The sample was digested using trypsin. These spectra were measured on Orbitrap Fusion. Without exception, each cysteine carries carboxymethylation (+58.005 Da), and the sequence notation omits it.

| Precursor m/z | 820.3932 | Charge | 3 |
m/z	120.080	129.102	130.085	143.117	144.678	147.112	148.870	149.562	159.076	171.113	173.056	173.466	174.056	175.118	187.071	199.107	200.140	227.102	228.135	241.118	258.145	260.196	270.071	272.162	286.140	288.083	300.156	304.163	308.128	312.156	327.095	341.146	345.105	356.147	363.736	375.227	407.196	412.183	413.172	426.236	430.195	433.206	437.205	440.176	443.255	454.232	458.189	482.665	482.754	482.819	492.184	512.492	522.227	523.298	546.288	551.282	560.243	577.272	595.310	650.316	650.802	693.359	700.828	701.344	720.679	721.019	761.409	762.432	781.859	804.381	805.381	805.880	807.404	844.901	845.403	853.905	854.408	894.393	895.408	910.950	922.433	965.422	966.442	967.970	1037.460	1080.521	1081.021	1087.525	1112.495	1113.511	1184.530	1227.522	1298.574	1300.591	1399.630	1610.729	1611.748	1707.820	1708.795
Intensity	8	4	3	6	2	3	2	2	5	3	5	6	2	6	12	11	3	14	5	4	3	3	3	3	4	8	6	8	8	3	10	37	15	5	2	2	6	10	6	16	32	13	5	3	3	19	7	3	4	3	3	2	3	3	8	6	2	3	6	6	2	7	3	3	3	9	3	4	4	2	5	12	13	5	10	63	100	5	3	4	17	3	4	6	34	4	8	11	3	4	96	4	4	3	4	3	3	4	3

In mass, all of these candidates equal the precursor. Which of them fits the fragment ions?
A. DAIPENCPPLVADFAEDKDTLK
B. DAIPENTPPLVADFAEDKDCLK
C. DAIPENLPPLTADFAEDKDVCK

C
Match counts for b and y ions: 6 for A, 5 for B and 16 for C.

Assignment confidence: 0.99
Marked peaks:
| m/z | ion |
|---|---|
| 854.408 | y(15)++ M+1 |
| 853.905 | y(15)++ |
| 187.071 | b(2)+ |
| 845.403 | y(15)-NH3++ |
| 120.080 | F immonium |
| 1081.021 | y(19)++ M+1 |
| 308.128 | y(2)+ |
| 650.316 | y(5)+ |
| 300.156 | b(3)+ |
| 407.196 | y(3)+ |
| 159.076 | a(2)+ |
| 844.901 | y(15)-H2O++ |
| 805.381 | y(14)++ |
| 894.393 | y(7)+ |
| 1298.574 | y(11)+ |
| 1227.522 | y(10)+ |
| 1080.521 | y(19)++ |
| 129.102 | y(1)-H2O+ |
| 1399.630 | y(12)+ |
| 965.422 | y(8)+ |
| 1112.495 | y(9)+ |
| 522.227 | y(4)+ |
| 720.679 | y(19)+++ |
| 147.112 | y(1)+ |
| 130.085 | y(1)-NH3+ |
| 272.162 | a(3)+ |
Further peaks fit a co-eluting peptide: GDDGIFDDNFIEER/2 at m/z 821.36, with b(2)+ 173.056, y(1)+ 175.118, b(3)+ 288.083, y(2)+ 304.163, b(4)+ 345.105, y(3)+ 433.206, b(5)+ 458.189, y(4)+ 546.288, y(5)+ 693.359, y(6)+ 807.404, y(7)+ 922.433, y(8)+ 1037.460, y(9)+ 1184.530